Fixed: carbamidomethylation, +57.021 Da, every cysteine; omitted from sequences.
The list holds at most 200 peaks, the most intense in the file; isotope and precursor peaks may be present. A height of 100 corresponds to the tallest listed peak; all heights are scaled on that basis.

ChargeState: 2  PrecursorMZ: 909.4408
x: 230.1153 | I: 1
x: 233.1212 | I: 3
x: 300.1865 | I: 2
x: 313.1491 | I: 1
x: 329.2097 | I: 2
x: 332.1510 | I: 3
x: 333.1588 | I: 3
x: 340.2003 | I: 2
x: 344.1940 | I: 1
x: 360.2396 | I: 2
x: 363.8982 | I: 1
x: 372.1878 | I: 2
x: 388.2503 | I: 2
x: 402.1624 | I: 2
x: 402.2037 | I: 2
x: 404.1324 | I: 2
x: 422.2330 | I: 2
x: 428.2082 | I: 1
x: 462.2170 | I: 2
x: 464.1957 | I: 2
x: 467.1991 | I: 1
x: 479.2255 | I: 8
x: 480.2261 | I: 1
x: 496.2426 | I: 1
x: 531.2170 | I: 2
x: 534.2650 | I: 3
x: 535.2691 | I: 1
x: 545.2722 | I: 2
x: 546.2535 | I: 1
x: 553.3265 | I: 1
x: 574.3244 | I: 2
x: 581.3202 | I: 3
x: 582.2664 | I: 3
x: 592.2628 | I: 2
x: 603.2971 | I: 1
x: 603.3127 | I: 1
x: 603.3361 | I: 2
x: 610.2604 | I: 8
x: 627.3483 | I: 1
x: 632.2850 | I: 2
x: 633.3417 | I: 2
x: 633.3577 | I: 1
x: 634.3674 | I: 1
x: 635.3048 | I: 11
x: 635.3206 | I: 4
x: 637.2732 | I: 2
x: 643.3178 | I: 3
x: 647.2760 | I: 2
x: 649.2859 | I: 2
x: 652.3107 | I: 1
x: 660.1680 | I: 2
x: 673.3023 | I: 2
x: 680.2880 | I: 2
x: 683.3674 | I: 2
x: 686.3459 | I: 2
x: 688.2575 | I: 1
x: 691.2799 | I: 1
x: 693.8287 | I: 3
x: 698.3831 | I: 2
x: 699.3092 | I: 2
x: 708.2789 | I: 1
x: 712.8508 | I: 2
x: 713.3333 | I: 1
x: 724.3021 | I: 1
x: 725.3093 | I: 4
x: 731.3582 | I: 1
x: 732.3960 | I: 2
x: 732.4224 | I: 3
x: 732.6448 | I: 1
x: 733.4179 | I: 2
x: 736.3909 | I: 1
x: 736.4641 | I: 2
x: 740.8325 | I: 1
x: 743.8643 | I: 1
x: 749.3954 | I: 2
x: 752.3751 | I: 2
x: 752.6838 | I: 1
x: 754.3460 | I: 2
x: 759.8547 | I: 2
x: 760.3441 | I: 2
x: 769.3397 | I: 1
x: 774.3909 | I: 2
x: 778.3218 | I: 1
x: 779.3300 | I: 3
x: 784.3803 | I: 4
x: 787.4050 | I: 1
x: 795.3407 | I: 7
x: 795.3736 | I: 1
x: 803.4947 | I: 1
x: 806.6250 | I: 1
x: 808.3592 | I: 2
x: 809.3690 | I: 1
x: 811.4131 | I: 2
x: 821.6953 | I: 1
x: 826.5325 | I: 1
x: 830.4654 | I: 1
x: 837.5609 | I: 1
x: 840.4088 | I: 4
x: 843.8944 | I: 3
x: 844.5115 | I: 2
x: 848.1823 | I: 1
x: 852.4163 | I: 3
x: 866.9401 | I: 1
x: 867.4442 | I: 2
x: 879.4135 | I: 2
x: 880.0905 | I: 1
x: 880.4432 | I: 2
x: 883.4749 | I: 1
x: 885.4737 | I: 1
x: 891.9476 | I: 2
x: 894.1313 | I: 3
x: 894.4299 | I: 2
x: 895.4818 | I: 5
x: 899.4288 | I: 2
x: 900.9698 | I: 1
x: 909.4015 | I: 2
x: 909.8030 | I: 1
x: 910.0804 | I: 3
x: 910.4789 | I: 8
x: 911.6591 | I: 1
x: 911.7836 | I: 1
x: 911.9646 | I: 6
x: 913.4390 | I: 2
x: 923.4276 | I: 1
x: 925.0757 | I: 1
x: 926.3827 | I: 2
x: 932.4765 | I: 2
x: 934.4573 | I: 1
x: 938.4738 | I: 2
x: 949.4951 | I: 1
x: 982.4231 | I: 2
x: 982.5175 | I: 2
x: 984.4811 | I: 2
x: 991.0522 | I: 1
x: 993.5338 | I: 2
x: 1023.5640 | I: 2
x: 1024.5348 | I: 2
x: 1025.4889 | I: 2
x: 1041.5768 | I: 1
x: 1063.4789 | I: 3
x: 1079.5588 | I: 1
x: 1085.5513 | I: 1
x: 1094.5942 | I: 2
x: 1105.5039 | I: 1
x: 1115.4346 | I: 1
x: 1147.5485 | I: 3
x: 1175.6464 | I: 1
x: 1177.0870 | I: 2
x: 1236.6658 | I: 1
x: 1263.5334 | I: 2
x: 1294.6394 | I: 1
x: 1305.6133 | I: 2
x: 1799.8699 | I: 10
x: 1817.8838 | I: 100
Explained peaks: 388.25 -> y(3) +QLK | 633.36 -> y(6) +TGS | 732.42 -> y(7) +V | 895.48 -> y(8) +Y | 1023.56 -> y(10) +GA | 1094.59 -> y(11) +A | 743.86 -> y(14)^2 +FMN | 479.23 -> b(4) | 610.26 -> b(5) +M | 724.30 -> b(6) +N | 795.34 -> b(7) +A | 949.50 -> y(9)-NH3 | 592.26 -> b(5)-H2O | 778.32 -> b(7)-NH3 | 582.27 -> a(5) | 1817.88 -> prec | 480.23 -> b(4) iso1
Proposed peptide: SPFFMNAGAYVTGSQLK 0.90
Modified residues: none
Theoretical neutral mass: 1816.8818 Da
Order not fixed by the main ion series: S1-F3, G8-A9, T12-S14, Q15-K17

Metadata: Proteins were digested with trypsin.